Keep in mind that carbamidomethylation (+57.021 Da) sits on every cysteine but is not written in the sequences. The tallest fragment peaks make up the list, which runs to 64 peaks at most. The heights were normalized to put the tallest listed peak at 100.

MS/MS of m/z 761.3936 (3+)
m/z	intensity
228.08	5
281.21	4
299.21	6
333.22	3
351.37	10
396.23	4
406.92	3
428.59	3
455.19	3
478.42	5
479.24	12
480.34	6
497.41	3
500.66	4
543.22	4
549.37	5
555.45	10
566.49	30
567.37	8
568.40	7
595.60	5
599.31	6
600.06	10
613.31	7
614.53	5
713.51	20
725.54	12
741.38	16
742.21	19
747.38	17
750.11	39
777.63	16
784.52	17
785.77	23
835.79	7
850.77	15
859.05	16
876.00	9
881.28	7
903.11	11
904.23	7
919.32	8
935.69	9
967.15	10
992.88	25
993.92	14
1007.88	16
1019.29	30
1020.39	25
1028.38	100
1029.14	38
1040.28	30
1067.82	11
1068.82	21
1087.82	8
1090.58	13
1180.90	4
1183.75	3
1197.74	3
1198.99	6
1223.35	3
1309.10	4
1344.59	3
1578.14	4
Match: NLANTVTEEILEK(carb)AFSQFGK, 90%
Mods: carbamylation on K13 | Error: -0.0 ppm | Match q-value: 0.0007 | Source protein: Heterogeneous nuclear ribonucleoprotein Q (SYNCRIP, O60506) | Organism: Homo sapiens | Observed mass: 2281.159 Da | Order not fixed by the main ion series: N1-L2, T5-V6, T7-I10, L11-E12
Peaks accounted for: 228.08 is b2+, 281.21 is b3-H2O+, 299.21 is b3+, 333.22 is y3-H2O+, 351.37 is y3+, 396.23 is b4-NH3+, 478.42 is y8++, 479.24 is y4+, 497.41 is b5-NH3+, 549.37 is y5-NH3+, 566.49 is y5+, 567.37 is y5+ iso1, 599.31 is y10++, 613.31 is b6+, 713.51 is y6+, 741.38 is b13-H2O++ or b13-NH3++, 750.11 is b13++, 784.52 is y7+, 785.77 is b14++, 835.79 is y14++, 859.05 is b15++, 876.00 is y15-H2O++, 935.69 is y16++, 992.88 is y17++, 1019.29 is y18-H2O++, 1028.38 is y18++, 1040.28 is b18++, 1068.82 is b19++, 1197.74 is y10+

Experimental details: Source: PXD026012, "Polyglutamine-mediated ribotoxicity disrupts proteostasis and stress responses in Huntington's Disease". The study covers Homo sapiens and Mus musculus. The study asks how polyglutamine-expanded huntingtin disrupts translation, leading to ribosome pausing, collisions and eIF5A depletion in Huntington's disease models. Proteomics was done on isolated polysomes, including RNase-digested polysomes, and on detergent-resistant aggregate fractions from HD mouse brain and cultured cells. Recorded for this sample: method: CID, ion trap MS/MS peak list (MaxQuant). The protein sample was treated with trypsin for digestion. Low-resolution MS/MS; allow 0.5 m/z on fragment masses.